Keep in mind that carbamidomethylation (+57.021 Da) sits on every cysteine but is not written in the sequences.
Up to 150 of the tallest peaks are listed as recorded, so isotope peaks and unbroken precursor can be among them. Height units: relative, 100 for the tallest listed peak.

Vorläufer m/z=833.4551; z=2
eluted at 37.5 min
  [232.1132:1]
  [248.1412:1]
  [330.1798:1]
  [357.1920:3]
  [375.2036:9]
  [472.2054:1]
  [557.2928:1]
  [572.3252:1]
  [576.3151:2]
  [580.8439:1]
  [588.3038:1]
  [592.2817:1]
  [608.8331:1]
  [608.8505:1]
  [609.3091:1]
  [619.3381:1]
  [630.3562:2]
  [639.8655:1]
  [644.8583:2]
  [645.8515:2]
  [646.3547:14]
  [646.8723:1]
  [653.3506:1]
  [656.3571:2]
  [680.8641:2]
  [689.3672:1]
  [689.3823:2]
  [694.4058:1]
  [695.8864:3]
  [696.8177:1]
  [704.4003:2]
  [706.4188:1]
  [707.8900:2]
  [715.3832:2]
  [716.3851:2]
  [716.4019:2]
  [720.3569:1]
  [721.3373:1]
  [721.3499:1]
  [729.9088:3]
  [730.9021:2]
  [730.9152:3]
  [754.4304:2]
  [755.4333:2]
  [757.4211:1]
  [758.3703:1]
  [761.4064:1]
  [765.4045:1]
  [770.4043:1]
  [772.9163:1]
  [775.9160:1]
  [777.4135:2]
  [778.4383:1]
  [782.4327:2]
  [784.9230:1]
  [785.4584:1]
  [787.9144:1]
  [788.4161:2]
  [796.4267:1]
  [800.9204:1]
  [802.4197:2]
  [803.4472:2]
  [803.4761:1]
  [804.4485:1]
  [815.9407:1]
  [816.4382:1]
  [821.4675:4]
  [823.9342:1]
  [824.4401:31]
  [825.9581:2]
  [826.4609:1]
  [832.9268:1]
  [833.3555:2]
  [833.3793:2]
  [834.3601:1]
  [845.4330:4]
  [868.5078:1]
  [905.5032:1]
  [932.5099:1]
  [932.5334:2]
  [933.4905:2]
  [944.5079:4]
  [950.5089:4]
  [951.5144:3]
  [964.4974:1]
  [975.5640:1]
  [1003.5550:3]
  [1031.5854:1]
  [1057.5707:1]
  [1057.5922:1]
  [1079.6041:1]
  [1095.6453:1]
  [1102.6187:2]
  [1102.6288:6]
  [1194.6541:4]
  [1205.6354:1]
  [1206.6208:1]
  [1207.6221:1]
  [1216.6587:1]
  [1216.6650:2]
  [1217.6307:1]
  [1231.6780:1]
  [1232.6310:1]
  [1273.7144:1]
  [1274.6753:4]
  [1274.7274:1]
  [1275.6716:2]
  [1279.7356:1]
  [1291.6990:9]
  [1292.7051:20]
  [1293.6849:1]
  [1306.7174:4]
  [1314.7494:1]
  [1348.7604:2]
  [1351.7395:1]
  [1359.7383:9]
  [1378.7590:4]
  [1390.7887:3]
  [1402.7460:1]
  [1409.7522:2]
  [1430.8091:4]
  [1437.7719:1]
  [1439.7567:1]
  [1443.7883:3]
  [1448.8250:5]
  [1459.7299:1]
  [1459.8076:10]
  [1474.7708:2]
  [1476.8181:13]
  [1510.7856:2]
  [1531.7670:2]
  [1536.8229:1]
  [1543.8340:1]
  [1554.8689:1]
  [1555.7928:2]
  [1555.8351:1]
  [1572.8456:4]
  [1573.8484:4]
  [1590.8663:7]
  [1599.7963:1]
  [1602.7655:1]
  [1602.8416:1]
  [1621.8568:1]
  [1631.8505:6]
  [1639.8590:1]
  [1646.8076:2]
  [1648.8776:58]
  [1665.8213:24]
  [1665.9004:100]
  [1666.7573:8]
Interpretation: QFVPHLVEKVEAVNG 0.99
Modifications: none | Molecular formula: C76H120N20O22 | Share of listed intensity explained: 52% | Protein: NifU family protein (D1631_16100, A0A3M7L5M2) | Protein positions: 278-292 | Measured neutral mass: 1664.896 Da | Residues the ladder does not order: Q1-F2, V10-E11
What each peak is: 588.3038 = y6; 716.4019 = y7; 845.4330 = y8; 944.5079 = y9; 1057.5922 = y10; 1194.6541 = y11; 1291.6990 = y12; 646.3547 = y12 2+; 1390.7887 = y13; 695.8864 = y13 2+; 375.2036 = b3; 609.3091 = b5; 821.4675 = b7; 950.5089 = b8; 1306.7174 = b11; 689.3823 = b12 2+; 1476.8181 = b13; 1590.8663 = b14; 472.2054 = y5-NH3; 1274.6753 = y12-NH3; 357.1920 = b3-H2O; 592.2817 = b5-NH3; 704.4003 = b6-H2O; 803.4472 = b7-H2O; 932.5099 = b8-H2O; 933.4905 = b8-NH3; 644.8583 = b11-H2O 2+; 1359.7383 = b12-H2O; 680.8641 = b12-NH3 2+; 1459.8076 = b13-NH3; 729.9088 = b13-H2O 2+; 1572.8456 = b14-H2O; 248.1412 = a2; 1448.8250 = a13; 824.4401 = parent-H2O 2+; 1665.9004 = parent; 576.3151 = int. PHLVE; 804.4485 = b7-H2O isotope; 951.5144 = b8 isotope; 1275.6716 = y12-NH3 isotope; 1573.8484 = b14-H2O isotope

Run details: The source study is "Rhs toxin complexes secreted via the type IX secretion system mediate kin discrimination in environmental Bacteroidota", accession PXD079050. Sample: Chryseobacterium nematophagum. The sample: material: culture supernatant (secreted proteins); time: overnight culture; extract: TCA precipitation. Protease used: trypsin. Instrument used: timsTOF HT.